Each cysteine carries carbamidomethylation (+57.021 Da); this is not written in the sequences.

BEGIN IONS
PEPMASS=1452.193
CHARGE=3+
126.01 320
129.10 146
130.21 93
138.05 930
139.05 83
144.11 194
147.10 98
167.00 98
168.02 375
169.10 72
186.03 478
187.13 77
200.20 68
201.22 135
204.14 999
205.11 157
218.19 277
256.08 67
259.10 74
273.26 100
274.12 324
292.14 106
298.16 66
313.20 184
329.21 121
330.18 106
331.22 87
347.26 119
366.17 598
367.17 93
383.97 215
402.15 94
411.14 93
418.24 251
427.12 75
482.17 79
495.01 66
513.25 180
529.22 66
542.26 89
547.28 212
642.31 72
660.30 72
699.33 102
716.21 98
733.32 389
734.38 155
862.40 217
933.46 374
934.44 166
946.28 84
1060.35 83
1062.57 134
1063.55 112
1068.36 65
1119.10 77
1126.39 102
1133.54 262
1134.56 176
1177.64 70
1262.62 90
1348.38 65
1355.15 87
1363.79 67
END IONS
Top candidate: SDQAEEGGS[Phospho]EKEGS[Phospho]S[Phospho]EKEEGEQEEGETEAEAEGEEAEAK
Confidence in the match: 0.30
Close rivals: S[Phospho]DQAEEGGS[Phospho]EKEGSS[Phospho]EKEEGEQEEGETEAEAEGEEAEAK - 0.15; S[Phospho]DQAEEGGS[Phospho]EKEGS[Phospho]SEKEEGEQEEGETEAEAEGEEAEAK - 0.15; S[Phospho]DQAEEGGSEKEGS[Phospho]S[Phospho]EKEEGEQEEGETEAEAEGEEAEAK - 0.10
Observed mass: 4353.557 Da
Annotation, taking the likeliest candidate: 733.32 y7, 933.46 y9, 274.12 y5²⁺, 218.19 y2, 1133.54 y11, 418.24 y4, 862.40 y8, 547.28 y5, 313.20 b3-H2O, 513.25 b5-H2O, 1134.56 y11 13C, 934.44 y9 13C, 734.38 y7 13C, 129.10 y1-H2O, 1062.57 y10, 329.21 y3-H2O, 347.26 y3, 1063.55 y10 13C, 1126.39 y21²⁺, 699.33 b7-H2O, 147.10 y1, 402.15 b4, 1262.62 y12, 660.30 b6, 642.31 b6-H2O, 200.20 y2-H2O, 1363.79 y13, 529.22 y5-H2O, 1068.36 b19-H3PO4²⁺

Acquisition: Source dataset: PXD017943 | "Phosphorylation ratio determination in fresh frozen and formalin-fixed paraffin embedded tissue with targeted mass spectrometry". The sample originates from Homo sapiens. Spectra were acquired on Orbitrap Fusion Lumos. The fragment scans are low resolution (about ±0.5 m/z).